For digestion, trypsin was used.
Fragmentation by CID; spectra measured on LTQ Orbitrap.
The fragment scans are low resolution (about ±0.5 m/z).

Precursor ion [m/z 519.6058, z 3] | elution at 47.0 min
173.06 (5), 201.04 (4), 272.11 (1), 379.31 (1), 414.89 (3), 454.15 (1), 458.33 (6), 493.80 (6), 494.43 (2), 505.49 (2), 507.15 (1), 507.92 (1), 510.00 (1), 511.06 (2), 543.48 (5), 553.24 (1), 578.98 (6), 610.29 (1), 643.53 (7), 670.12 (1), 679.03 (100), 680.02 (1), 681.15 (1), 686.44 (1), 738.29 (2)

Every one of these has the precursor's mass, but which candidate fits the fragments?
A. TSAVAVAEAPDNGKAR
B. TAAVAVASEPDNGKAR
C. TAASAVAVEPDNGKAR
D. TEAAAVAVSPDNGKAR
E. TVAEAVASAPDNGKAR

Option E. Match counts for b and y ions: 2 for A, 2 for B, 2 for C, 3 for D and 10 for E.

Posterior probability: 99%
Fragment assignments: 173.06 is a2 | 201.04 is b2 | 414.89 is y8^2+ | 458.33 is y9^2+ | 493.80 is y10^2+ | 543.48 is y11^2+ | 578.98 is y12^2+ | 643.53 is y13^2+ | 679.03 is y14^2+